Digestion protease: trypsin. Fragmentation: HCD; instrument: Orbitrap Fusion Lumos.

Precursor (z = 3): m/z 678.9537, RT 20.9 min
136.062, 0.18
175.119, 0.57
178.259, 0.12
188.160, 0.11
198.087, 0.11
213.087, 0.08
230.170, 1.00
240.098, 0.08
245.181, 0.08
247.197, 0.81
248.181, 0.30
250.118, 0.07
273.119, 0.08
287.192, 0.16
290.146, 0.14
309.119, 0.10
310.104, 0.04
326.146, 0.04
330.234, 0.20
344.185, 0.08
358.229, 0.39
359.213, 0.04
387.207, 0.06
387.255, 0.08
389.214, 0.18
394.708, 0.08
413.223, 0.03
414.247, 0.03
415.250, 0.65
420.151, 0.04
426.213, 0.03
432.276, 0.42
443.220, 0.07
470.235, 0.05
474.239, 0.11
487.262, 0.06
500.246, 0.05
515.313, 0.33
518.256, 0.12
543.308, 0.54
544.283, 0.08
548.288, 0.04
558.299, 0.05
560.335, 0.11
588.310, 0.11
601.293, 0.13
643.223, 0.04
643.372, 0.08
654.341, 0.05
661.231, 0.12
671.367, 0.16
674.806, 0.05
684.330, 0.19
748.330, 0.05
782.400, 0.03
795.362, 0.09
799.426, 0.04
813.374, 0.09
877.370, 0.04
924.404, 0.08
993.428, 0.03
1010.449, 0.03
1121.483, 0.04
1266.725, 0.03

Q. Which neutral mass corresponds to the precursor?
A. Computed: 2033.839 Da. Method: (m/z − 1.00728) × 3.

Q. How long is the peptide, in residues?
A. Its length is 15 residues.

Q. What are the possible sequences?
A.
1. [TMT6plex]-GAGQQQS[Phospho]QEM[Oxidation]M[Oxidation]EVDR (99%)

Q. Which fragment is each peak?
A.
cleaved tag: 230.170
b3: 415.250
y1: 175.119
b4: 543.308
b2: 358.229
a4: 515.313
a2: 330.234
y3: 389.214
b5: 671.367
b1: 287.192
y2: 290.146
y5-CH4SO: 601.293
y4: 518.256
a3: 387.255
y2-NH3: 273.119
a5: 643.372
y4-H2O: 500.246
b5-NH3: 654.341
y6-CH4SO: 748.330
b6: 799.426
y7-CH4SO: 877.370
b6-NH3: 782.400

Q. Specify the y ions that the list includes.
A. y1, y2, y3 and y4.

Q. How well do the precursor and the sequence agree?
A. Computed m/z 678.9535, giving +0.3 ppm error.

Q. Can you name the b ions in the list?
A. b1, b2, b3, b4, b5 and b6.

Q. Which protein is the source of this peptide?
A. Protein phosphatase 1 regulatory subunit 7 (PPP1R7, Q15435), residues 6 to 20.